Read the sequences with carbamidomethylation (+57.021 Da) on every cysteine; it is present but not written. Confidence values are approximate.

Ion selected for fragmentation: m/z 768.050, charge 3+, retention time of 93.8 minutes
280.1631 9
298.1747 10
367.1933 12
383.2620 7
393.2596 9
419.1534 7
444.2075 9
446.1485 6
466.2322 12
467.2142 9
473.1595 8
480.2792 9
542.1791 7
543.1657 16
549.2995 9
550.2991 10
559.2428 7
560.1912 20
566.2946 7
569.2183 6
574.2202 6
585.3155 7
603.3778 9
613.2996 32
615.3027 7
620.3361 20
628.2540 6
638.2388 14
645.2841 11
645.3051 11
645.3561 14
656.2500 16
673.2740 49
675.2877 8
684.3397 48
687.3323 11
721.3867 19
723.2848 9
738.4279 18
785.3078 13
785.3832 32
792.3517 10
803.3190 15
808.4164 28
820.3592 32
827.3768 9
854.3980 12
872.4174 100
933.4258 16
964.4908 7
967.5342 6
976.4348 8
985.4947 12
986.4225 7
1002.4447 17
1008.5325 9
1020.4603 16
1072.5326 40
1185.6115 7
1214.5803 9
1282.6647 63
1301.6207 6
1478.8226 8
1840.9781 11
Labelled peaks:
| m/z | ion |
|---|---|
| 466.23 | y4 |
| 613.30 | y5 |
| 684.34 | y6 |
| 785.38 | y7 |
| 872.42 | y8 |
| 985.49 | y9 |
| 1072.53 | y10 |
| 1185.61 | y11 |
| 1282.66 | y12 |
| 446.15 | b4 |
| 560.19 | b5 |
| 673.27 | b6 |
| 933.43 | b8 |
| 1020.46 | b9 |
| 549.30 | y5-CH4SO |
| 620.34 | y6-CH4SO |
| 721.39 | y7-CH4SO |
| 808.42 | y8-CH4SO |
| 854.40 | y8-H2O |
| 1008.53 | y10-CH4SO |
| 542.18 | b5-H2O |
| 543.17 | b5-NH3 |
| 656.25 | b6-NH3 |
| 803.32 | b7-NH3 |
| 1002.44 | b9-H2O |
| 645.28 | a6 |
| 280.16 | LSP-H2O internal |
| 298.17 | LSP internal |
| 473.16 | NDEN internal |
Leading candidate: SNDENLFLSPISISTAFAM(ox)TK
P(correct): 50%
Next best: SNDENIFLSPISISTAFAM(ox)TK, probability 50%
Neutral mass: 2301.128 Da

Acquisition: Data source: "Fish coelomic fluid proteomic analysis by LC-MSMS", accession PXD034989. Peptides were produced with trypsin as the protease. These spectra were measured on timsTOF Pro.